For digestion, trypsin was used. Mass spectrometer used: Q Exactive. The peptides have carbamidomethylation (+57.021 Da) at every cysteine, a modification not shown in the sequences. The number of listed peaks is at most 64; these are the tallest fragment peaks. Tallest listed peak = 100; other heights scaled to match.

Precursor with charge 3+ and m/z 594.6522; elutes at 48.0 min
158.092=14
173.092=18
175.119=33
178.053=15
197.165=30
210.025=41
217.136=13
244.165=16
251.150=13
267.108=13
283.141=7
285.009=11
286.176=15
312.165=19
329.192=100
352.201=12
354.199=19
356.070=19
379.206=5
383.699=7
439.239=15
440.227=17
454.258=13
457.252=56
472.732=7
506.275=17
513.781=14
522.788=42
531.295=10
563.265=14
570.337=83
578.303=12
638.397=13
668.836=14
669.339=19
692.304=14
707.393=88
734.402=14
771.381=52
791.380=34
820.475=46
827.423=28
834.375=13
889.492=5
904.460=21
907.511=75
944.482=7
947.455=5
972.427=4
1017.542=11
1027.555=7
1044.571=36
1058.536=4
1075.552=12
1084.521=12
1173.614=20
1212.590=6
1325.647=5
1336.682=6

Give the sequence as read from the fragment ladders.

The precursor sits at m/z 594.6522 with charge 3+, so the neutral mass is 1780.935 Da.

y ladder as read from the C-terminus, with water plus a proton (19.018) as the base:
y1 175.119: +156.101 = R
y3 329.192: +154.073 = tentatively G + P, order unknown
y4 457.252: +128.060 = Q
y5 570.337: +113.085 = L/I
y6 707.393: +137.056 = H
y7 820.475: +113.082 = L/I
y8 907.511: +87.036 = S
y9 1044.571: +137.060 = H
y10 1173.614: +129.043 = E
y11 1336.682: +163.068 = Y
From the end of the y ladder to the whole peptide (MH+): 445.26 = a gap of unknown composition

These steps get as far as <445.26>YEHSLHLQ<154.073>R, leaving the gaps open. Mass does not tell L from I, so L stands for either.

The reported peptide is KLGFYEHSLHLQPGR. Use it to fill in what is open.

445.26: KLGF, 445.269 by calculation
154.073: PG, 154.074 by calculation
Peptide mass: 1780.937 Da (calculated).

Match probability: 0.99
Identified fragments: 175.119: y1, 329.192: y3, 457.252: y4, 570.337: y5, 707.393: y6, 354.199: y6(2+), 820.475: y7, 907.511: y8, 454.258: y8(2+), 1044.571: y9, 522.788: y9(2+), 1173.614: y10, 1336.682: y11, 668.836: y11(2+), 827.423: y14(2+), 1075.552: b9, 158.092: y1-NH3, 312.165: y3-NH3, 439.239: y4-H2O, 440.227: y4-NH3, 889.492: y8-H2O, 1027.555: y9-NH3, 513.781: y9-H2O(2+), 578.303: y10-H2O(2+), 472.732: b8-H2O(2+), 1058.536: b9-NH3, 251.150: LH internal, 267.108: EH internal, 283.141: QPG internal, 379.206: HLQ internal, 669.339: y11(2+)+i